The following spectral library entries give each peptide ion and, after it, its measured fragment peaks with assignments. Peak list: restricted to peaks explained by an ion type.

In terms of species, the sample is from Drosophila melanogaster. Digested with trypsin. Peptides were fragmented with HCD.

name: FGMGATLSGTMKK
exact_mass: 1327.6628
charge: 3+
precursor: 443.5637
mz: [104.054, 120.082, 129.103, 130.087, 147.113, 161.075, 177.103, 187.145, 189.070, 205.098, 212.104, 215.140, 228.099, 230.115, 246.092, 246.110, 257.198, 260.108, 260.143, 275.209, 317.129, 326.180, 377.150, 406.250, 433.246, 488.271, 497.275, 507.298, 546.309, 547.236, 564.320, 565.247, 591.305, 633.343, 651.352, 746.430, 764.436, 847.473, 865.486, 936.521, 975.535, 993.543]
relInt: [17, 100, 24, 4, 6, 9, 9, 6, 10, 10, 4, 2, 2, 5, 8, 4, 2, 3, 6, 7, 2, 2, 2, 4, 2, 2, 3, 3, 2, 7, 13, 2, 2, 3, 37, 2, 14, 2, 12, 3, 4, 13]
assignment: ["imm M", "imm F", "y1-H2O", "y1-NH3", "y1", "internal GM-CO", "a2", "internal TL-CO", "internal GM", "b2", "internal GAT-H2O", "internal TL", "internal SGT-H2O", "internal GAT", "internal GMG", "internal SGT", "y2-H2O", "internal MGA", "internal MK", "y2", "internal GMGA", "y6^2", "internal SGTM", "y3", "y8^2", "y10-H2O^2", "y10^2", "y4", "y5-H2O", "b6-H2O", "y5", "b6", "y12^2", "y6-H2O", "y6", "y7-H2O", "y7", "y8-H2O", "y8", "y9", "y10-H2O", "y10"]
Confidence: 0.99

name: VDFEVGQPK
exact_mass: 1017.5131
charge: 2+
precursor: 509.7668
mz: [101.072, 120.082, 129.103, 130.087, 147.113, 186.088, 187.109, 201.124, 215.104, 226.156, 229.119, 235.109, 244.167, 249.124, 263.104, 277.119, 285.157, 354.215, 355.198, 362.173, 372.226, 376.188, 392.147, 412.220, 414.199, 429.247, 491.216, 528.317, 639.350, 657.360, 804.429, 901.444, 902.434, 919.456]
relInt: [6, 100, 23, 8, 17, 8, 42, 6, 42, 15, 5, 19, 91, 30, 9, 28, 11, 6, 8, 8, 3, 6, 15, 5, 4, 51, 12, 77, 10, 46, 62, 5, 4, 47]
assignment: ["imm Q", "imm F", "y1-H2O", "y1-NH3", "y1", "internal GQ", "a2", "internal EV-CO", "b2", "y2-H2O", "internal EV", "internal DF-CO", "y2", "internal FE-CO", "internal DF", "internal FE", "internal VGQ", "y3-H2O", "y3-NH3", "b3", "y3", "internal FEV", "internal DFE", "y4-NH3", "internal EVGQ", "y4", "b4", "y5", "y6-H2O", "y6", "y7", "y8-H2O", "y8-NH3", "y8"]
Confidence: 0.99